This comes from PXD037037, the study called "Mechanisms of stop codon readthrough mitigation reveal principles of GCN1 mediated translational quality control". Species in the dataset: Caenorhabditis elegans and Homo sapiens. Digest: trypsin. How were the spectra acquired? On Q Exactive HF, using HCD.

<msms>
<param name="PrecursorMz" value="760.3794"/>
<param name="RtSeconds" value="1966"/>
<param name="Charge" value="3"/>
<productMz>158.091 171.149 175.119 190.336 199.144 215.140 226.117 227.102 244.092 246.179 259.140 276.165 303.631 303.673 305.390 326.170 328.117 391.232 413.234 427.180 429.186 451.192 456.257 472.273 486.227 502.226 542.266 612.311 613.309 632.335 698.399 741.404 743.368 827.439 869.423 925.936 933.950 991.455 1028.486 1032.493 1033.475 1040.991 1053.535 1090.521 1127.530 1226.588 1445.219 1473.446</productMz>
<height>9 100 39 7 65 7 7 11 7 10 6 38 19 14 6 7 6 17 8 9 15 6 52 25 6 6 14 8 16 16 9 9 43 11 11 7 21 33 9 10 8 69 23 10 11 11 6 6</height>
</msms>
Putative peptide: VVVDEGQDREVPEENKPPSR
Conf.: secure
Molecular formula: C95H155N29O36; Theoretical neutral mass: 2278.1190 Da; Precursor neutral mass: 2278.116 Da
What each peak is: y1-NH3+ = 158.091, a2+ = 171.149, y1+ = 175.119, b2+ = 199.144, internal-PE = 227.102, internal-QD = 244.092, internal-EVP = 326.170, b4+ = 413.234, y4+ = 456.257, y6+ = 698.399, y7+ = 827.439, y15++ = 869.423, y16++ = 933.950, y17++ = 991.455, y18-NH3++ = 1032.493, y18++ = 1040.991, y9+ = 1053.535, y19++ = 1090.521, b10+ = 1127.530, b11+ = 1226.588